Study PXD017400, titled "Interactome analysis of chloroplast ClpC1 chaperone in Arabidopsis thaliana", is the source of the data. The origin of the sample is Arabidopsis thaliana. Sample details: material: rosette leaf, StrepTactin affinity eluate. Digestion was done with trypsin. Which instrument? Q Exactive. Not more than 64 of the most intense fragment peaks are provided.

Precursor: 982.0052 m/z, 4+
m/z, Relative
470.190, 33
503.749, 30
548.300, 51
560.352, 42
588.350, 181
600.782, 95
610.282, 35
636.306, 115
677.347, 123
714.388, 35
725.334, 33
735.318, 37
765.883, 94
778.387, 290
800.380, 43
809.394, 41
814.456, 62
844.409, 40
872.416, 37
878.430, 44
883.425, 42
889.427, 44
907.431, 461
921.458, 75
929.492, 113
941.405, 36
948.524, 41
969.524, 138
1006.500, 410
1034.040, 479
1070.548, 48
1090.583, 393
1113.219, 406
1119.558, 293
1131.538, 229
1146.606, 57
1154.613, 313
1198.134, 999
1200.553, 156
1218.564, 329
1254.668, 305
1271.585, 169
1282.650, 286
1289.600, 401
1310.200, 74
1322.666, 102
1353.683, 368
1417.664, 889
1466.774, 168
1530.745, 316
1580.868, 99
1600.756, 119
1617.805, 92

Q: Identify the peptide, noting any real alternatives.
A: [Gln->pyro-Glu]-QLLLHPESDDSAQLSQIETEKLLAYLVETEMNKR, probability 99%

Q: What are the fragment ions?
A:
m/z 548.300: y4
m/z 677.347: y5 +E
m/z 778.387: y6 +T
m/z 907.431: y7 +E
m/z 1006.500: y8 +V
m/z 503.749: y8²⁺
m/z 1282.650: y10 +YL
m/z 1353.683: y11 +A
m/z 1466.774: y12 +L
m/z 969.524: y16²⁺
m/z 1034.040: y17²⁺ +E
m/z 1090.583: y18²⁺ +I
m/z 1154.613: y19²⁺ +Q
m/z 1198.134: y20²⁺ +S
m/z 1254.668: y21²⁺ +L
m/z 1113.219: y29³⁺
m/z 588.350: b5
m/z 814.456: b7 +PE
m/z 1131.538: b10 +SDD
m/z 1218.564: b11 +S
m/z 1289.600: b12 +A
m/z 1417.664: b13 +Q
m/z 1530.745: b14 +L
m/z 765.883: b14²⁺
m/z 809.394: b15²⁺ +S
m/z 889.427: y7-H2O
m/z 1310.200: y22-NH3²⁺
m/z 1200.553: b11-H2O
m/z 600.782: b11-H2O²⁺
m/z 1271.585: b12-H2O
m/z 636.306: b12-H2O²⁺
m/z 1600.756: b15-NH3
m/z 800.380: b15-H2O²⁺
m/z 921.458: b17-NH3²⁺